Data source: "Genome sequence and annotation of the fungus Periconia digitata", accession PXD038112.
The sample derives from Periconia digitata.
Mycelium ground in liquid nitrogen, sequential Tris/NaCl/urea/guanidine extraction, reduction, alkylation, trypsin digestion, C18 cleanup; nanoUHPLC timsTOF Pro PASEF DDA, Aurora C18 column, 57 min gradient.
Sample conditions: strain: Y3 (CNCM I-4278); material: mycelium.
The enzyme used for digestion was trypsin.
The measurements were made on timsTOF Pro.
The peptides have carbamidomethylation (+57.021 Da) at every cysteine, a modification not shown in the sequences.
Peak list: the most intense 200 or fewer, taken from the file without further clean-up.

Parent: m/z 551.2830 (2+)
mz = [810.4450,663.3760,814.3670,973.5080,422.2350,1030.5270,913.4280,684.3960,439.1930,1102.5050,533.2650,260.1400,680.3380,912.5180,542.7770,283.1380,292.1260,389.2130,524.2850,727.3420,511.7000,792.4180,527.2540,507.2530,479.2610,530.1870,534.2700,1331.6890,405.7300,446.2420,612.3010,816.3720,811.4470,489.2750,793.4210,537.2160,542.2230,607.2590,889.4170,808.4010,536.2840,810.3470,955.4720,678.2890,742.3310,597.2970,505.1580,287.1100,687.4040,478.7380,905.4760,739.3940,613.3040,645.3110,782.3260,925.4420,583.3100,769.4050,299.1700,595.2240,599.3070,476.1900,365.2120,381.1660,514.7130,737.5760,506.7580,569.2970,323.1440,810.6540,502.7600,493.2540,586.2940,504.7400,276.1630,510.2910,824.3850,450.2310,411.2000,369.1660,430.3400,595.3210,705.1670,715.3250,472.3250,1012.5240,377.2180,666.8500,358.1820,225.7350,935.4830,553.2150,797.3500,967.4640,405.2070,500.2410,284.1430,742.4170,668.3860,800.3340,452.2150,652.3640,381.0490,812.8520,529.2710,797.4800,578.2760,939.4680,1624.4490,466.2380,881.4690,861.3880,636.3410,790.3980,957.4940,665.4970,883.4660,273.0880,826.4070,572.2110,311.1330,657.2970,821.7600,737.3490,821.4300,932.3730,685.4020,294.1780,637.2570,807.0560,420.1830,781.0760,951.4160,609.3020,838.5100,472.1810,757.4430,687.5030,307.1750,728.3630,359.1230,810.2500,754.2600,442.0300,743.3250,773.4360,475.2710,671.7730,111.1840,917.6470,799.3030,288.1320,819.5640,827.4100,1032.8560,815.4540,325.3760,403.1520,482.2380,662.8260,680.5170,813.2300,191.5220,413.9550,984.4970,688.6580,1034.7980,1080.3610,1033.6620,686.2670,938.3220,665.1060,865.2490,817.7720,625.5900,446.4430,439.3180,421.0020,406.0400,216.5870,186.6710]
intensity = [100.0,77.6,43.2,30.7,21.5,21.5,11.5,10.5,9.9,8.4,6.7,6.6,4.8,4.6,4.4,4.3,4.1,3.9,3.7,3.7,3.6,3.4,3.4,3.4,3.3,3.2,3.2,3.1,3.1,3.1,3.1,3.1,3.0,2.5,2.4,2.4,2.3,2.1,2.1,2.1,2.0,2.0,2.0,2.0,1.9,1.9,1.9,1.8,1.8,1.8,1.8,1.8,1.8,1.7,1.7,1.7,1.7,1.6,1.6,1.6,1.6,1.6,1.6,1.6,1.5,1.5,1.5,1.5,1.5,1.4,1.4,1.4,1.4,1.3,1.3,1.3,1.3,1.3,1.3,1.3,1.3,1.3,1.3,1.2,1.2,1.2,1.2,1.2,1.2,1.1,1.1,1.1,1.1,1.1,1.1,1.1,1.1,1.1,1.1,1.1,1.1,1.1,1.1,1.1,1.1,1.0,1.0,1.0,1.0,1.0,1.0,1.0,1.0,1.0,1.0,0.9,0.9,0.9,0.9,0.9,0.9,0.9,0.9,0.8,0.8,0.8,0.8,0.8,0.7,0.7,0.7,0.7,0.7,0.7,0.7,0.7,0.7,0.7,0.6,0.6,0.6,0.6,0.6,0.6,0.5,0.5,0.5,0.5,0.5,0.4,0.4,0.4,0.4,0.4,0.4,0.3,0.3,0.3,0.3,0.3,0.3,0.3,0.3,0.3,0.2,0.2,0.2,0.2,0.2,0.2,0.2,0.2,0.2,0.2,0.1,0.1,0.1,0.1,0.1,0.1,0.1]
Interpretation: AGYFLQGAFK
How sure: confident
Calculated monoisotopic mass: 1100.5655 Da
Mass error: -12.7 ppm
Bonds covered: 8 of 9
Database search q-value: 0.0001
Source protein: Mitochondrial phosphate carrier protein (PDIGIT_LOCUS9679, A0A9W4XT27)
Protein positions: 100-109
Precursor neutral mass: 1100.551 Da
Termini: one end was not made by the enzyme
Order not shown by the fragments: L5-Q6
Peaks accounted for: 292.1260: b3, 294.1780: y2, 299.1700: LQG internal, 365.2120: y3, 389.2130: FLQ internal, 405.2070: y4-NH3, 405.7300: y7++, 411.2000: a4, 422.2350: y4, 439.1930: b4, 478.7380: y8-NH3++, 507.2530: y9-NH3++, 533.2650: y5-NH3, 534.2700: y5-NH3 iso1, 542.7770: p-NH3++, 663.3760: y6, 680.3380: b6, 737.3490: b7, 808.4010: b8, 810.4450: y7, 811.4470: y7 iso1, 955.4720: b9, 973.5080: y8, 1030.5270: y9